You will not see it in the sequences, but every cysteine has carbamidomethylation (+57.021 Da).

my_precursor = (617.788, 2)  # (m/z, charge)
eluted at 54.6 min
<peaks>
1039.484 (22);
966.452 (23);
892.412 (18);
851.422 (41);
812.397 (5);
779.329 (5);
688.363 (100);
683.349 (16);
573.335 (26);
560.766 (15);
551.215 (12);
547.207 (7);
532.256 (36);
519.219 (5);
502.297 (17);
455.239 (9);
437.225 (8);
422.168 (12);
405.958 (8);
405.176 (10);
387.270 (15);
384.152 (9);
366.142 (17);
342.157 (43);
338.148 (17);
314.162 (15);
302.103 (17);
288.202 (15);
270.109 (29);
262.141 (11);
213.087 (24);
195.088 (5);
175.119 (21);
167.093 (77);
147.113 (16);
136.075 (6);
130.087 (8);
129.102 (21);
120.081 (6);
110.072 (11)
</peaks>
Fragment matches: y1 at 175.12 | y2 at 288.20 | y3 at 387.27 | y4 at 502.30 | y5 at 573.34 | y6 at 688.36 | y7 at 851.42 | y8 at 966.45 | y9^2 at 532.26 | y10^2 at 560.77 | b5 at 384.15 | b5-H2O at 366.14 | int PD at 213.09 | int GPD at 270.11 | Imm-Y at 136.08
Possible sequences:
* GGGPDYN[+0.9840]ADVLR: 99%
Elemental formula: C52H79N15O20
Intensity explained: 51%
Cleavages seen: 10 of 11
Observed mass: 1233.561 Da

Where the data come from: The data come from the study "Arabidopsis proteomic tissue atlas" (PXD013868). Taxonomy: Arabidopsis thaliana. The sample: strain: Columbia-0; genotype: wild type. Protease used: trypsin. The mass spectrometer used was Q Exactive HF, with HCD as the fragmentation method.